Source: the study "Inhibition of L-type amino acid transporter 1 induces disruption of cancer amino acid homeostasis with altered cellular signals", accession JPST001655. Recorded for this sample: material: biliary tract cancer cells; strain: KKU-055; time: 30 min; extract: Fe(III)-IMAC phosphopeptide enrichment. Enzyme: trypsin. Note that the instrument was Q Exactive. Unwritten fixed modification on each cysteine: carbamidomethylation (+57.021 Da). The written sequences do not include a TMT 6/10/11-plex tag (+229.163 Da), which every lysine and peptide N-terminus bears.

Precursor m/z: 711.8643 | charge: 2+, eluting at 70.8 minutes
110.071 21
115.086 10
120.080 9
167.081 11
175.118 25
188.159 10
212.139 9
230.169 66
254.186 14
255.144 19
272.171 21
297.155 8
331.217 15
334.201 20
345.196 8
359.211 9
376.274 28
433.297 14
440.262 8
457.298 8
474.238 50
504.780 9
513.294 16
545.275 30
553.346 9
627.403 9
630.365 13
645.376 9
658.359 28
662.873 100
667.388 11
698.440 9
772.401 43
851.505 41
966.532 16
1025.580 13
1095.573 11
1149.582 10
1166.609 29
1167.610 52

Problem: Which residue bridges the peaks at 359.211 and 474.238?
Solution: The gap equals 115.027 and corresponds to aspartate (D), which has a residue mass of 115.027.

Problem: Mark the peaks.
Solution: 175.118 -> y1, 230.169 -> whole tag, 255.144 -> y2-NH3, 272.171 -> y2, 331.217 -> a1, 359.211 -> b1, 440.262 -> y4-H3PO4, 474.238 -> b2, 545.275 -> b3, 553.346 -> y5-H3PO4, 630.365 -> a4, 658.359 -> b4, 662.873 -> parent-H3PO4++, 667.388 -> y6-H3PO4, 772.401 -> b5, 851.505 -> y8-H3PO4, 966.532 -> y9-H3PO4

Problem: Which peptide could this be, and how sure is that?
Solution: {"EDALNLS[+79.9663]VPR": "confident, 99%"}

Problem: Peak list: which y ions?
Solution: y1 and y2.